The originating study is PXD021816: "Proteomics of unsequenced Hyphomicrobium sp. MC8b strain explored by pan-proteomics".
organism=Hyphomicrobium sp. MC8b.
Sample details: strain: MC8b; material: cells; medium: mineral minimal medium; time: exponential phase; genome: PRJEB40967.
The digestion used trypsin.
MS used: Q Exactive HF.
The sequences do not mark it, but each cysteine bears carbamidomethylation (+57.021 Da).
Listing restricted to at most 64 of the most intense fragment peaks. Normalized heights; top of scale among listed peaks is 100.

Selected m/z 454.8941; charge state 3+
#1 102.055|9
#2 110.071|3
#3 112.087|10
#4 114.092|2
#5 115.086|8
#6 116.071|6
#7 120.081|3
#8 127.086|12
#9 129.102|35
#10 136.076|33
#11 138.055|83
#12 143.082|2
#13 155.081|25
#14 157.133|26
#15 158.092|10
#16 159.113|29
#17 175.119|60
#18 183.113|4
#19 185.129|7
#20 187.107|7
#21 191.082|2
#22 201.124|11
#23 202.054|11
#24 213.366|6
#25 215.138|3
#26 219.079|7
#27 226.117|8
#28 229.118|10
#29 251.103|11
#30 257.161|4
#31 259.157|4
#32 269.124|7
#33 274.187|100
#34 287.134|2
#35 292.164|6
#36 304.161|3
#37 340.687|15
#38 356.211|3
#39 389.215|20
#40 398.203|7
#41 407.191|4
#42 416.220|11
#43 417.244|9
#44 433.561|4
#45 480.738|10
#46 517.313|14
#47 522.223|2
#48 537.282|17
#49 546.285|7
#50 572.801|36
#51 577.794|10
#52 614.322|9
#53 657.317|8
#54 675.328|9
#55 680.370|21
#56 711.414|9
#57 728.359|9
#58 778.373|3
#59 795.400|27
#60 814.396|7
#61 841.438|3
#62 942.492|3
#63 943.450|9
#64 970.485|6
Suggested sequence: AM(+15.99)AIEREEIER 99%
PTMs: oxidation on M2; Molecular formula: C55H95N17O21S; Theoretical neutral mass: 1361.6609 Da; Precursor mass error: -0.3 ppm; Matched intensity: 31%; Stretches of unproven order: A1-M2
Annotated peaks:
#1 102.055|9 = imm E
#2 110.071|3 = ?
#3 112.087|10 = imm R-NH3
#4 114.092|2 = ?
#5 115.086|8 = ?
#6 116.071|6 = ?
#7 120.081|3 = ?
#8 127.086|12 = ?
#9 129.102|35 = ?
#10 136.076|33 = ?
#11 138.055|83 = ?
#12 143.082|2 = ?
#13 155.081|25 = b2-CH4SO
#14 157.133|26 = ?
#15 158.092|10 = y1-NH3
#16 159.113|29 = ?
#17 175.119|60 = y1
#18 183.113|4 = ?
#19 185.129|7 = ?
#20 187.107|7 = ?
#21 191.082|2 = a2
#22 201.124|11 = ?
#23 202.054|11 = ?
#24 213.366|6 = ?
#25 215.138|3 = ?
#26 219.079|7 = b2
#27 226.117|8 = b3-CH4SO
#28 229.118|10 = ?
#29 251.103|11 = ?
#30 257.161|4 = ?
#31 259.157|4 = ?
#32 269.124|7 = ?
#33 274.187|100 = ?
#34 287.134|2 = y2-NH3
#35 292.164|6 = ?
#36 304.161|3 = y2
#37 340.687|15 = ?
#38 356.211|3 = ?
#39 389.215|20 = ?
#40 398.203|7 = ?
#41 407.191|4 = ?
#42 416.220|11 = y6++
#43 417.244|9 = y3
#44 433.561|4 = parent-CH4SO+++
#45 480.738|10 = y7++
#46 517.313|14 = ?
#47 522.223|2 = ?
#48 537.282|17 = y8++
#49 546.285|7 = y4
#50 572.801|36 = y9++
#51 577.794|10 = ?
#52 614.322|9 = ?
#53 657.317|8 = y5-H2O
#54 675.328|9 = y5
#55 680.370|21 = ?
#56 711.414|9 = ?
#57 728.359|9 = ?
#58 778.373|3 = ?
#59 795.400|27 = ?
#60 814.396|7 = y6-NH3
#61 841.438|3 = ?
#62 942.492|3 = ?
#63 943.450|9 = y7-NH3
#64 970.485|6 = ?